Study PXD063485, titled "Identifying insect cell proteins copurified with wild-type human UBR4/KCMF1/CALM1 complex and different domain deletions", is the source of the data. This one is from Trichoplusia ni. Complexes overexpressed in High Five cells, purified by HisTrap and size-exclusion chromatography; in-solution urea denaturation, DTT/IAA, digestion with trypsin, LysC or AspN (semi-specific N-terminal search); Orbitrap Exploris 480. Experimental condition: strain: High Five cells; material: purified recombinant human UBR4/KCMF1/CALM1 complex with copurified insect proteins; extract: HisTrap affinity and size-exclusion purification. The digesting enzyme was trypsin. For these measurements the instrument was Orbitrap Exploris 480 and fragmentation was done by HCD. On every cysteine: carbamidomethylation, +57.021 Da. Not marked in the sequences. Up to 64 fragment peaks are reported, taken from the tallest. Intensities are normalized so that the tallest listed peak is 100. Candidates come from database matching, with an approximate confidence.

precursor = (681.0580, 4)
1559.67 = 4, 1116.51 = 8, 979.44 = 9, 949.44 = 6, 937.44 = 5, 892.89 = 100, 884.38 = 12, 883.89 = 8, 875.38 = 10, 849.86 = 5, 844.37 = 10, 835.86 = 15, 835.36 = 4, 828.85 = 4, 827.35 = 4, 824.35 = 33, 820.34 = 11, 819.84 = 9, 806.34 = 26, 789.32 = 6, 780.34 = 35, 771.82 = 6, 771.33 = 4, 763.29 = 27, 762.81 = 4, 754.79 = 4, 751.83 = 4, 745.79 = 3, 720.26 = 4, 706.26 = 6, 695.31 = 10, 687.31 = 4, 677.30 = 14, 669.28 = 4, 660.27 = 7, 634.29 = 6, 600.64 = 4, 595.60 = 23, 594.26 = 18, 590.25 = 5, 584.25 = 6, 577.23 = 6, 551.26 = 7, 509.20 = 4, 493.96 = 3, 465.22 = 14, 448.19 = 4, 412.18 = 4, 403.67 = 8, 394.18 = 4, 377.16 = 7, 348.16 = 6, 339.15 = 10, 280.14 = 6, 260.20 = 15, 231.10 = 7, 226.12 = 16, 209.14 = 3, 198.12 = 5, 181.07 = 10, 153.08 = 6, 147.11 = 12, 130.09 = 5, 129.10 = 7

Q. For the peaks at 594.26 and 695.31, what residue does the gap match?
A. The spacing comes out at 101.05. That corresponds to threonine (T), residue mass 101.05.

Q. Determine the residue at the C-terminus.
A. Lysine, symbol K.

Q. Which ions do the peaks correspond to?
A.
129.10	y1-H2O
130.09	y1-NH3
147.11	y1
153.08	a1
181.07	b1
198.12	PQ-CO internal
226.12	PQ internal
231.10	ET internal
260.20	y2
280.14	b2
339.15	b6-H2O(2+)
348.16	b6(2+)
377.16	b3-NH3
394.18	b3
403.67	b7-H2O(2+)
412.18	PQGE internal
448.19	b4-NH3
465.22	b4
577.23	b5-NH3
594.26	b5
595.60	y14(3+)
669.28	PQGEEQ internal
677.30	b6-H2O
687.31	y10(2+)
695.31	b6
751.83	y11(2+)
771.33	y12-H2O(2+)
771.82	y12-NH3(2+)
780.34	y12(2+)
806.34	b7-H2O
824.35	b7
835.36	y13-H2O(2+)
835.86	y13-NH3(2+)
844.37	y13(2+)
883.89	y14-H2O(2+)
884.38	y14-NH3(2+)
892.89	y14(2+)
937.44	b8
949.44	y15(2+)
979.44	y7
1116.51	y8
1559.67	y12

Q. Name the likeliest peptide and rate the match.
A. [+43.0058]-HVNAETELPQGEEQHCQRCDIK
Posterior probability: 0.90
Next best: none in contention

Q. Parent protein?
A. Zinc finger protein 613-like isoform X1 (LOC113494092, A0A7E5VIF8), residues 436 to 457.